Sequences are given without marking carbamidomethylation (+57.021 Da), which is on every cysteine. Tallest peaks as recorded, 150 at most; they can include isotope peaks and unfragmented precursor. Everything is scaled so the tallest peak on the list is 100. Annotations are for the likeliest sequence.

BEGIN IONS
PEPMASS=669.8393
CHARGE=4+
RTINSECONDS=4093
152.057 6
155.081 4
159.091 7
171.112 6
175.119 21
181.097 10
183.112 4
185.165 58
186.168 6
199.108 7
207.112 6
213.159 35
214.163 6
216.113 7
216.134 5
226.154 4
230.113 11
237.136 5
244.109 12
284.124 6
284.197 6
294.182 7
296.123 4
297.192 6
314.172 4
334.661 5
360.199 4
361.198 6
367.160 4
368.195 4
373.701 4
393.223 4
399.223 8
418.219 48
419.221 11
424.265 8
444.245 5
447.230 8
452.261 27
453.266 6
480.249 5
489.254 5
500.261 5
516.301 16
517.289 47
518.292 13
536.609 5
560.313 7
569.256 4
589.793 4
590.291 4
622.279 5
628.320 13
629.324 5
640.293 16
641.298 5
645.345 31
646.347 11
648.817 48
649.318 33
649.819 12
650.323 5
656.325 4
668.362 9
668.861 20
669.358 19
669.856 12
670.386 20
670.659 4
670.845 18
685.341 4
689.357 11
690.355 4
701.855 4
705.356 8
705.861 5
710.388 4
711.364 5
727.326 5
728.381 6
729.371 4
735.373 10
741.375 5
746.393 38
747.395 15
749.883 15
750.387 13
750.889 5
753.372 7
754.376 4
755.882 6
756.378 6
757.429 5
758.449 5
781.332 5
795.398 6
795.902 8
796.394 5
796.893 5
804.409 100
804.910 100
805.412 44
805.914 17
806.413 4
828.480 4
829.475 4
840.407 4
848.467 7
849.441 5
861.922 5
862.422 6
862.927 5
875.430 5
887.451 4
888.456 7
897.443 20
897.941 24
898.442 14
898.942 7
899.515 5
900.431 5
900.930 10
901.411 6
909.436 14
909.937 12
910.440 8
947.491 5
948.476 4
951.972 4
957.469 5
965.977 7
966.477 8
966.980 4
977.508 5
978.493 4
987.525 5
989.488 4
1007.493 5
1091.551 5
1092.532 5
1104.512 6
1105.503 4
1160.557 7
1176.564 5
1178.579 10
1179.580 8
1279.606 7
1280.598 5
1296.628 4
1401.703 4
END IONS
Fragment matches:
ion	m/z
imm. W	159.091
y1	175.119
b2-17	199.108
b2	216.134
int PGE	284.124
b3-18	297.192
y2	361.198
b7^2+	368.195
y6^2+	373.701
y3	418.219
y3 iso1	419.221
a4	424.265
b4	452.261
b4 iso1	453.266
b9-18^2+	480.249
b9^2+	489.254
y13^3+	500.261
y4	517.289
y4 iso1	518.292
b11^2+	589.793
b11^2+ iso1	590.291
y5-17	628.320
y5-17 iso1	629.324
int PGEIEN	640.293
int PGEIEN iso1	641.298
y5	645.345
y5 iso1	646.347
int PKDDSI	656.325
y6-18	728.381
y6-17	729.371
b7	735.373
y13-17^2+	741.375
y6	746.393
y6 iso1	747.395
y13^2+	749.883
y13^2+ iso1	750.387
y13^2+ iso2	750.889
b8	848.467
b17-18^2+	900.431
b17-17^2+	900.930
b17^2+	909.436
b17^2+ iso1	909.937
b17^2+ iso2	910.440
b18-17^2+	957.469
b18^2+	965.977
b18^2+ iso1	966.477
b18^2+ iso2	966.980
b9	977.508
b19-18^2+	1007.493
b10	1091.551
y10	1176.564
b11	1178.579
b11 iso1	1179.580
y12	1401.703
Possible sequences:
- SKVHPGEIENSPPKDDSITQVGWR 99%
Molecular formula: C116H182N34O39
Calculated mass: 2675.3303 Da
Precursor mass error: -0.8 ppm
Share of listed intensity explained: 35%
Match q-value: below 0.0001
From protein: Type I secretion target repeat protein (SPO3673, Q5LM90)
Residues: 315-338
Taxon: Ruegeria pomeroyi
Precursor neutral mass: 2675.328 Da

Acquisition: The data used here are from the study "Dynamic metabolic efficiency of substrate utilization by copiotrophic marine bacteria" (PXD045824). Species in the dataset: Alteromonas macleodii and Ruegeria pomeroyi DSS-3. Conditions of this sample: strain: DSS-3; material: cells; medium: glucose + acetate. For digestion, trypsin was used. Measurements were performed with Orbitrap Fusion as the instrument.